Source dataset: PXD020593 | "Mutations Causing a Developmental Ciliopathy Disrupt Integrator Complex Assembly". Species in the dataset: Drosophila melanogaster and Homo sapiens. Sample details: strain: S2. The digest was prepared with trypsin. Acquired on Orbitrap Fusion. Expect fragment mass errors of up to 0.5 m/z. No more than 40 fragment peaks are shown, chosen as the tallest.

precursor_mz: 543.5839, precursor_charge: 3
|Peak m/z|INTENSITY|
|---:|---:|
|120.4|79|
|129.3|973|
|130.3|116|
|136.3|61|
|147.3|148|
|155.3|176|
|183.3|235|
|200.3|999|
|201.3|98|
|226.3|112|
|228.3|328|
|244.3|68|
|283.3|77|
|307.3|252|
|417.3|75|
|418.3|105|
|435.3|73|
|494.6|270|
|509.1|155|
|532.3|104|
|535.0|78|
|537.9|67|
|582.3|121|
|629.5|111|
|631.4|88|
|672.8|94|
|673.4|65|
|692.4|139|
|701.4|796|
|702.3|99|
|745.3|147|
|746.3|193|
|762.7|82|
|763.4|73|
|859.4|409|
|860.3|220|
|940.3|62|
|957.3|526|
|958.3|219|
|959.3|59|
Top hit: NLGSGDKPDYFQC(cam)K
Probability: 0.99
Theoretical neutral mass: 1627.7301 Da; Precursor error: -0.1 ppm; Intensity explained: 53%; Bonds covered: 9 of 13; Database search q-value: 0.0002; Protein match: Replication protein A 70 kDa DNA-binding subunit (RPA1, Q24492); Species: Drosophila melanogaster; Measured neutral mass: 1627.730 Da
Assignments:
| m/z | ion |
|---|---|
| 136.3 | imm(Y) |
| 147.3 | y1 |
| 200.3 | a2 |
| 228.3 | b2 |
| 307.3 | y2 |
| 417.3 | y3-H2O |
| 418.3 | y3-NH3 |
| 435.3 | y3 |
| 537.9 | precursor-H2O+++ |
| 582.3 | y4 |
| 629.5 | y10++ |
| 672.8 | y11++ |
| 692.4 | y12-H2O++ |
| 701.4 | y12++ |
| 745.3 | y5 |
| 940.3 | y7-NH3 |
| 957.3 | y7 |
| 958.3 | y7 isotope |